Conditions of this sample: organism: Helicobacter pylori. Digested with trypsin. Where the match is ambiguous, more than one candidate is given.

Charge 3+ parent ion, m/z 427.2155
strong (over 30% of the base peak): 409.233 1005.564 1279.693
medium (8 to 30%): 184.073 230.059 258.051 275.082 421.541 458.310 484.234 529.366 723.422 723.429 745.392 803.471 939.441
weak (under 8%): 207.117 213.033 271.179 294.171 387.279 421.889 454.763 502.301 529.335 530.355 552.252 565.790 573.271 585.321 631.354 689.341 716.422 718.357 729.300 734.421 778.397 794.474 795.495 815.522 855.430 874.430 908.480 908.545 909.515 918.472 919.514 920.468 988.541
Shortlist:
1. C[+57.0215]NPNAH[+57.0215]AGIIR [70%]
2. another sequence or form [30%]
Fragment assignments:
- 1005.564: y9
- 275.082: b2
- 723.429: y6
- 458.310: y4
- 421.541: parent-NH3(3+)
- 794.474: y7
- 988.541: y9-NH3
- 454.763: y8(2+)
- 271.179: y2-NH3